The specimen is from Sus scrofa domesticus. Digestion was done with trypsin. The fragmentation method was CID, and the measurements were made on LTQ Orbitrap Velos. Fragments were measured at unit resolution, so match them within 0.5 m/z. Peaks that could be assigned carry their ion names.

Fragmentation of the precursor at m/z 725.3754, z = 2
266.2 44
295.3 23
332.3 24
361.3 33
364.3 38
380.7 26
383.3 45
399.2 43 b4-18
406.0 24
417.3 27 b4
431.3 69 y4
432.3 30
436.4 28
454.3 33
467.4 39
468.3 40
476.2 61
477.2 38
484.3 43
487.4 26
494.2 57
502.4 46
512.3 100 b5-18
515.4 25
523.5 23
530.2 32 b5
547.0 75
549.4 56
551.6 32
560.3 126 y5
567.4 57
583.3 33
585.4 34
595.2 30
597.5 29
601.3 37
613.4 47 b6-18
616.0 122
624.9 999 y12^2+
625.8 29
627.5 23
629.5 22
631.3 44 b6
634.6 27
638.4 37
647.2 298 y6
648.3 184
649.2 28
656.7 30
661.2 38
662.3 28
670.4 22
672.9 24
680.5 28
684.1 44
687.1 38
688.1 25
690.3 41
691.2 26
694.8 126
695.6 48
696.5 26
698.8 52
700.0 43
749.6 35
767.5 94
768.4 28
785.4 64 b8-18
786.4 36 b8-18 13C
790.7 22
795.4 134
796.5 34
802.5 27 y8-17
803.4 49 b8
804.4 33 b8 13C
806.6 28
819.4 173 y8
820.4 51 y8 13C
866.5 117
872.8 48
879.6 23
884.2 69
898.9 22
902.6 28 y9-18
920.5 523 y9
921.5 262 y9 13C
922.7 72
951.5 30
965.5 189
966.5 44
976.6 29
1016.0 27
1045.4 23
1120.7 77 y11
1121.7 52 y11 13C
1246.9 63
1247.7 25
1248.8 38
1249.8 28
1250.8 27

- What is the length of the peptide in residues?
  14 amino acid residues.

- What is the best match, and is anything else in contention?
  SLESITTASENIGK
How sure: firm, 99%